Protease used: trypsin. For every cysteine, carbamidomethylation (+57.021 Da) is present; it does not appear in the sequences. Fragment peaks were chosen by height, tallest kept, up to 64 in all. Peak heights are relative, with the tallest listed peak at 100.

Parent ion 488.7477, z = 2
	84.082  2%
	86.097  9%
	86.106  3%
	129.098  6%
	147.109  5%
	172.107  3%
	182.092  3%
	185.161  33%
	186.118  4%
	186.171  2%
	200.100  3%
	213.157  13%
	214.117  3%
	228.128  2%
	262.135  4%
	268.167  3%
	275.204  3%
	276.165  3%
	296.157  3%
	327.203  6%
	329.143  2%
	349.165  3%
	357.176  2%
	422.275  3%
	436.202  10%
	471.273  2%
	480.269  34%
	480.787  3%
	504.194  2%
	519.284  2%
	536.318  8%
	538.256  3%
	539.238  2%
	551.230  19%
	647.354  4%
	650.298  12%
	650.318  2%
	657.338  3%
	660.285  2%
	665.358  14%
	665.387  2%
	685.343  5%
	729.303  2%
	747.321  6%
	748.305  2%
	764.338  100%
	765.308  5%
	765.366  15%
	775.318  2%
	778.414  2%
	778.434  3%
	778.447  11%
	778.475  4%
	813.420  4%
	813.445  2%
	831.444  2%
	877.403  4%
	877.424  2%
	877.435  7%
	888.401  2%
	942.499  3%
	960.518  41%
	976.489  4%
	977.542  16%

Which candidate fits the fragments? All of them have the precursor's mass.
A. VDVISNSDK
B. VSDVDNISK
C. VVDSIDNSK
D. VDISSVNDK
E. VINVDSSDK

VINVDSSDK (E).

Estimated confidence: 0.99
Assignments: imm. L/I = 86.097; a2 = 185.161; b2 = 213.157; int. NV = 214.117; y2 = 262.135; b3 = 327.203; int. NVD = 329.143; y3 = 349.165; y4 = 436.202; y5 = 551.230; y6 = 650.298; y7-NH3 = 747.321; y7 = 764.338; y8 = 877.424; precursor = 976.489